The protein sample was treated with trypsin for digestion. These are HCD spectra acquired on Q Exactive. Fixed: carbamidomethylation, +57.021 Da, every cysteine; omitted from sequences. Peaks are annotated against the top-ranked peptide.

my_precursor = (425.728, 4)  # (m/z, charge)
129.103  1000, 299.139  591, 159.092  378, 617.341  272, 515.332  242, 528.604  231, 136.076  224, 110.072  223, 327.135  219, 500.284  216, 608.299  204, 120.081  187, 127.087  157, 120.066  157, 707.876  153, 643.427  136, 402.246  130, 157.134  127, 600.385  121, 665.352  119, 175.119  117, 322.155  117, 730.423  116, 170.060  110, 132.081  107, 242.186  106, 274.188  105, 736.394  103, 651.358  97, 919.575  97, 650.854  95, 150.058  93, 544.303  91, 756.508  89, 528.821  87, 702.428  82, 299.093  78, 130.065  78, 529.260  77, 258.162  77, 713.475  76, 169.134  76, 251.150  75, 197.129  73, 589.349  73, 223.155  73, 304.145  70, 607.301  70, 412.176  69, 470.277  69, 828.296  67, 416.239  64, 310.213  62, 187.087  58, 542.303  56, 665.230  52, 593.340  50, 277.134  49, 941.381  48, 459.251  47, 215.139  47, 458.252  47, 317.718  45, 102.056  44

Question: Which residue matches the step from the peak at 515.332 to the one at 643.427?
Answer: Here the gap is 128.095, a match for lysine (K) with its residue mass of 128.095.

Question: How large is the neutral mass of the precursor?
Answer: 1698.883 Da, from (m/z − 1.00728) × 4.

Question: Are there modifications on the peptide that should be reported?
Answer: None to report.

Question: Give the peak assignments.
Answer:
| m/z | ion |
|---|---|
| 159.092 | W immonium |
| 515.332 | y4 |
| 136.076 | Y immonium |
| 110.072 | H immonium |
| 707.876 | y11++ |
| 643.427 | y5 |
| 402.246 | y3 |
| 175.119 | y1 |
| 274.188 | y2 |
| 651.358 | y10++ isotope |
| 919.575 | y7 |
| 650.854 | y10++ |
| 756.508 | y6 |
| 528.821 | y8++ |
| 258.162 | a2 |
| 593.340 | y9++ |
| 102.056 | E immonium |

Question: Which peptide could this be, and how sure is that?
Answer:
1) VWNDEHYIKLQVR [high]